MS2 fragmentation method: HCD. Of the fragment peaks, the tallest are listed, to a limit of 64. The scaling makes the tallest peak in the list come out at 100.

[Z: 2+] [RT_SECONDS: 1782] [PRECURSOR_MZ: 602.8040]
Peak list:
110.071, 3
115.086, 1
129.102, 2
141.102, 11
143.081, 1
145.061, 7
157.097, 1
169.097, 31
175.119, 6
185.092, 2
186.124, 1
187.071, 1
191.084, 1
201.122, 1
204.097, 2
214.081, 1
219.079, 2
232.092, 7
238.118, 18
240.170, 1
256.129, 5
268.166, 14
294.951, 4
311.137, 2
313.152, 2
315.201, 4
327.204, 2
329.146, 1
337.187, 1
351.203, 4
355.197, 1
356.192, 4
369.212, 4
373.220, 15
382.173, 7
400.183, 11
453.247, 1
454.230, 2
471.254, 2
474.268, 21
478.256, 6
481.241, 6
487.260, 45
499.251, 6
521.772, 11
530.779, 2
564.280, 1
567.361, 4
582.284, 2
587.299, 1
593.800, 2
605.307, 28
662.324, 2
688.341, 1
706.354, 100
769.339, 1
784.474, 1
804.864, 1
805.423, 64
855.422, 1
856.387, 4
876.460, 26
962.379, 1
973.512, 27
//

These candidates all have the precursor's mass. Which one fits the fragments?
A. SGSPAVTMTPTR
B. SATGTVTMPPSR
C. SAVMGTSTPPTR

A, SGSPAVTMTPTR.

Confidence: firm
Fragment assignments: int PA-CO at 141.102, b2 at 145.061, int SP-CO at 157.097, int PA at 169.097, y1 at 175.119, int SP at 185.092, int VT at 201.122, a3 at 204.097, b3-H2O at 214.081, b3 at 232.092, int SPA-H2O at 238.118, int SPA at 256.129, int PAV at 268.166, b4-H2O at 311.137, int GSPA at 313.152, b4 at 329.146, int SPAV at 355.197, y3-NH3 at 356.192, int PAVT at 369.212, y3 at 373.220, b5-H2O at 382.173, b5 at 400.183, a6 at 471.254, y4 at 474.268, y9-H2O++ at 478.256, b6-H2O at 481.241, y9++ at 487.260, b6 at 499.251, y10-H2O++ at 521.772, y10++ at 530.779, b7-H2O at 582.284, y5-H2O at 587.299, prec-H2O++ at 593.800, y5 at 605.307, y6-H2O at 688.341, y6 at 706.354, y7 at 805.423, y8 at 876.460, y9 at 973.512